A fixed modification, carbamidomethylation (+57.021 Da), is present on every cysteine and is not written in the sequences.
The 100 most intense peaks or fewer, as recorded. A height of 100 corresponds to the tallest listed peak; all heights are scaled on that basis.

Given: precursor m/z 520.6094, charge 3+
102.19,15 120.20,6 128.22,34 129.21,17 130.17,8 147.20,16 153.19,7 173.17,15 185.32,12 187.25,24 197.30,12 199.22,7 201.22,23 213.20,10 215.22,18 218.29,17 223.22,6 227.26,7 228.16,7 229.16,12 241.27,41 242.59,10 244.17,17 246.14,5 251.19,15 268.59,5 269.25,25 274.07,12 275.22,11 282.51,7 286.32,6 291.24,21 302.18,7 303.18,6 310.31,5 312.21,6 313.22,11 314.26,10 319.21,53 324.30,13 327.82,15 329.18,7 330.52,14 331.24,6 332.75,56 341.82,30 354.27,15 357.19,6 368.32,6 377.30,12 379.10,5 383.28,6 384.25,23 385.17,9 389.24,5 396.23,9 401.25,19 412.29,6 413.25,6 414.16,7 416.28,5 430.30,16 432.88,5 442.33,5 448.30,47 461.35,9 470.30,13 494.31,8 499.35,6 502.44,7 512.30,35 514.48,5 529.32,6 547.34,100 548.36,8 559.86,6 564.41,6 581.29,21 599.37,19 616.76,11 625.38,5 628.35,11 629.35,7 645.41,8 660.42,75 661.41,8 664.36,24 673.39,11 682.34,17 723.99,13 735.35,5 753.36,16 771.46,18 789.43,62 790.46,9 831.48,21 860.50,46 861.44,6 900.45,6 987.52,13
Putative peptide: [Acetyl]-LIDQSTAEIVETAK, probability 0.55; alternatively something else, probability 0.45
Observed mass: 1558.806 Da
Labelled peaks: y1 147.20, y2 218.29, y3 319.21, y4 448.30, y5 547.34, y6 660.42, y7 789.43, y8 860.50, b2 269.25, b3 384.25, b4 512.30, b5 599.37, b7 771.46, b8 900.45, y3-NH3 302.18, y4-H2O 430.30, y5-H2O 529.32, b2-H2O 251.19, b4-H2O 494.31, b5-H2O 581.29, b6-H2O 682.34, b7-H2O 753.36, b7-H2O++ 377.30, a1 128.22, a2 241.27, y5 isotope 548.36, y6 isotope 661.41, y7 isotope 790.46, y8 isotope 861.44

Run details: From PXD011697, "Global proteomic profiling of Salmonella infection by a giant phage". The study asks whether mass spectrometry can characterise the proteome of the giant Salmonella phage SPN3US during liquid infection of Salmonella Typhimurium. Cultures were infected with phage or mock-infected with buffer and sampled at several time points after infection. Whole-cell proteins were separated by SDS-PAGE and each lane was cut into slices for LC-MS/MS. The sample: organism: Salmonella enterica serovar Typhimurium; material: cells; medium: M9CA medium with glucose. Enzyme: trypsin. Spectra were acquired on Orbitrap Fusion Lumos. Expect fragment mass errors of up to 0.5 m/z.